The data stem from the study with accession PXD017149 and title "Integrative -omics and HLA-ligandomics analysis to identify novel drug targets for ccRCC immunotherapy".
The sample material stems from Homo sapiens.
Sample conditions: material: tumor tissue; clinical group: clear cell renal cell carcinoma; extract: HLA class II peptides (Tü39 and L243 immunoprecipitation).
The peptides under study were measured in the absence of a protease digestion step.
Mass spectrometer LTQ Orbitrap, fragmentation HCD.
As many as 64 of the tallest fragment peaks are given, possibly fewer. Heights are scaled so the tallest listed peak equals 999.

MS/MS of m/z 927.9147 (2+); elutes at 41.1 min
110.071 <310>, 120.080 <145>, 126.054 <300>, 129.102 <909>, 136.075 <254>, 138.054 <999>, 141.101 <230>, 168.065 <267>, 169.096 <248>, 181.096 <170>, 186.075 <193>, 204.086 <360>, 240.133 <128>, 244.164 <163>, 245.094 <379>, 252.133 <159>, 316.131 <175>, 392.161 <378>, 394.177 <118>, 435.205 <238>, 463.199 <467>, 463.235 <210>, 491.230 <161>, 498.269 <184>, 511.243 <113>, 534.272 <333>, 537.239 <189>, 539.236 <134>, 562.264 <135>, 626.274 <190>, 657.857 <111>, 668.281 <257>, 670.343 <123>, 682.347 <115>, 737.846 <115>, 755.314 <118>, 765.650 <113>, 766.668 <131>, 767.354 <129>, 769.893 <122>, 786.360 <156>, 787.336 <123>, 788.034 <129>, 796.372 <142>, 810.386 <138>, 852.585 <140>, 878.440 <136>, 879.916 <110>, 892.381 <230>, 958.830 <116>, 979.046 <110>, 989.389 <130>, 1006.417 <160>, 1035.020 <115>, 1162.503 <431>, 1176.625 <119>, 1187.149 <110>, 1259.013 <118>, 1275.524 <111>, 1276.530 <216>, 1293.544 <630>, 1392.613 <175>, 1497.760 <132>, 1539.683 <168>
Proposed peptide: APM[Oxidation]FVMGVNHEKYDNS
Estimated confidence: 0.99
Modifications: oxidation on M3; Calculated mass: 1853.8077 Da; Error: +3.9 ppm; Share of listed intensity explained: 44%; Bond coverage: 9 of 15; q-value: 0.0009; Residues whose order the peaks leave open: A1-P2, G7-V8, K12-S16
Peak labels:
110.071	immonium H
120.080	immonium F
136.075	immonium Y
141.101	a2+
169.096	b2+
252.133	b3-CH4SO+
316.131	b3+
392.161	PM[Oxidation]F internal
394.177	M[Oxidation]FV internal
435.205	a4+
463.199	b4+
491.230	PM[Oxidation]FV internal
498.269	b5-CH4SO+
534.272	a5+
562.264	b5+
626.274	y5+
755.314	y6+
892.381	y7+
989.389	y8-NH3+
1006.417	y8+
1162.503	y10+
1275.524	y11-H2O+
1276.530	y11-NH3+
1293.544	y11+
1392.613	y12+
1539.683	y13+